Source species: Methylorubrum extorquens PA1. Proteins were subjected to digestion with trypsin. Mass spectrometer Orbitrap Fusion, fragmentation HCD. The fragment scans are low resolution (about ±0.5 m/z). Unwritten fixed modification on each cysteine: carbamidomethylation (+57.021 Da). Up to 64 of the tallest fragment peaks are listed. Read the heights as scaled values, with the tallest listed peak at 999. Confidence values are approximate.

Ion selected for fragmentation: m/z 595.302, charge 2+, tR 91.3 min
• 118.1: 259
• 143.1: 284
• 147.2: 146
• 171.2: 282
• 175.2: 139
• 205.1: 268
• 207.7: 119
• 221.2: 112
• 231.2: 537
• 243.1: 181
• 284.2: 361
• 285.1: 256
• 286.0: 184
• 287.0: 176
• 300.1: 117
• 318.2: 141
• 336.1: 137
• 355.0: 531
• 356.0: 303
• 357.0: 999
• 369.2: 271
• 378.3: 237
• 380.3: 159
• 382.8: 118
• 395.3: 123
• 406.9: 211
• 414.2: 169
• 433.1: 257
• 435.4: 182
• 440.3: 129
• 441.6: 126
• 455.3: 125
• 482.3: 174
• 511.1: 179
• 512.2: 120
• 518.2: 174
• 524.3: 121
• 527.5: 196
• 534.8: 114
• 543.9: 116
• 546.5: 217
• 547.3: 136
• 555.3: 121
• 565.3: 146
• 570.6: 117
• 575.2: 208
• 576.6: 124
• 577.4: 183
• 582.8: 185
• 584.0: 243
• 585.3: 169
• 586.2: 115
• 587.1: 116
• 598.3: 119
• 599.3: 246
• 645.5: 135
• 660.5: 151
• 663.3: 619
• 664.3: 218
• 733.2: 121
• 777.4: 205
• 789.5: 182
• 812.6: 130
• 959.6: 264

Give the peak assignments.
- y(1) +V, 118.1
- y(2) +L, 231.2
- y(3) +M(ox), 378.3
- y(4) +G, 435.4
- y(6) +PM, 663.3
- y(7) +N, 777.4
- b(2) +GL, 171.2
- b(3) +I, 284.2
- b(5) +EN, 527.5
- b(8) +PMG, 812.6
- b(9) +M(ox), 959.6
- b(4)-H2O, 395.3
- a(2), 143.1
- y(6) M+1, 664.3

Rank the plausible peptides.
GLIENPMGM(ox)LV, probability 95%; alternatively GLIENPM(ox)GMLV, probability 5%

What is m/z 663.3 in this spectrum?
The ion y(6) accounts for m/z 663.3: the last 6 residues (PMGMLV), charge 1+.

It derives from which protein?
Acetyltransferase component of pyruvate dehydrogenase complex (pdhC, Q8KTE7), residues 460 to 470; the same sequence is also encoded elsewhere (other genes: 2).